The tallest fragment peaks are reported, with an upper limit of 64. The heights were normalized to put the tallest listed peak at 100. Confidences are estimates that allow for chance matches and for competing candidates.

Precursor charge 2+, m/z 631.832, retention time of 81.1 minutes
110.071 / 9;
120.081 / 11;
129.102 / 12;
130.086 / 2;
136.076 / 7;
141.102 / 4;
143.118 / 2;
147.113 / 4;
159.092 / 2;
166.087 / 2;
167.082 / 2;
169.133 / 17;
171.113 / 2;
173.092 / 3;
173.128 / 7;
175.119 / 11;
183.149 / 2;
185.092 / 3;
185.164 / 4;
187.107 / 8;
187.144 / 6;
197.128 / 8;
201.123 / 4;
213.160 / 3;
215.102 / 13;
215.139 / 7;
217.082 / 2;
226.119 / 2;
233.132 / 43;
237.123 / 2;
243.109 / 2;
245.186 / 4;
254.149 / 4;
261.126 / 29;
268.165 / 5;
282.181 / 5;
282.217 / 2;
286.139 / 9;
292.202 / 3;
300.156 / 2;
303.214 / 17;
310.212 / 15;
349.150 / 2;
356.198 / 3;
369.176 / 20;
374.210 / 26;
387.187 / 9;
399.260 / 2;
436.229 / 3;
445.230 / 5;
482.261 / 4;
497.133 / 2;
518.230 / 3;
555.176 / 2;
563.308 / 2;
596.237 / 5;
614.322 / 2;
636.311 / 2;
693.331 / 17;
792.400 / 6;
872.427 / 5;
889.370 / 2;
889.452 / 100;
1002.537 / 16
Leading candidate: M(+15.99)ILPVGAENFR, 0.99
Bond coverage: 7 of 10 | Protein match: Alpha-enolase (ENO1, Q9XSJ4) | Location: 169-179 | Neutral mass: 1261.649 Da | Termini: one end was not made by the enzyme
Marked peaks:
110.071 / 9 = unassigned;
120.081 / 11 = F immonium;
129.102 / 12 = unassigned;
130.086 / 2 = unassigned;
136.076 / 7 = unassigned;
141.102 / 4 = unassigned;
143.118 / 2 = unassigned;
147.113 / 4 = unassigned;
159.092 / 2 = unassigned;
166.087 / 2 = unassigned;
167.082 / 2 = unassigned;
169.133 / 17 = unassigned;
171.113 / 2 = unassigned;
173.092 / 3 = unassigned;
173.128 / 7 = unassigned;
175.119 / 11 = y1;
183.149 / 2 = unassigned;
185.092 / 3 = unassigned;
185.164 / 4 = unassigned;
187.107 / 8 = unassigned;
187.144 / 6 = unassigned;
197.128 / 8 = b2-CH4SO;
201.123 / 4 = unassigned;
213.160 / 3 = unassigned;
215.102 / 13 = unassigned;
215.139 / 7 = unassigned;
217.082 / 2 = unassigned;
226.119 / 2 = unassigned;
233.132 / 43 = a2;
237.123 / 2 = unassigned;
243.109 / 2 = unassigned;
245.186 / 4 = unassigned;
254.149 / 4 = PVG internal;
261.126 / 29 = b2;
268.165 / 5 = unassigned;
282.181 / 5 = unassigned;
282.217 / 2 = unassigned;
286.139 / 9 = unassigned;
292.202 / 3 = unassigned;
300.156 / 2 = unassigned;
303.214 / 17 = unassigned;
310.212 / 15 = b3-CH4SO;
349.150 / 2 = unassigned;
356.198 / 3 = b3-H2O;
369.176 / 20 = unassigned;
374.210 / 26 = b3;
387.187 / 9 = unassigned;
399.260 / 2 = unassigned;
436.229 / 3 = y3;
445.230 / 5 = y8^2;
482.261 / 4 = unassigned;
497.133 / 2 = unassigned;
518.230 / 3 = unassigned;
555.176 / 2 = unassigned;
563.308 / 2 = unassigned;
596.237 / 5 = unassigned;
614.322 / 2 = unassigned;
636.311 / 2 = y5;
693.331 / 17 = y6;
792.400 / 6 = y7;
872.427 / 5 = y8-NH3;
889.370 / 2 = unassigned;
889.452 / 100 = y8;
1002.537 / 16 = y9

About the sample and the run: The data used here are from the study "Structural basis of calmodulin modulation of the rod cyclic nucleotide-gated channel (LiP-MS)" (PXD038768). The sample derives from Bos taurus. Experimental condition: material: rod outer segment membranes. Enzyme used for proteolysis: trypsin. Recorded with HCD fragmentation (instrument: Orbitrap Exploris 480).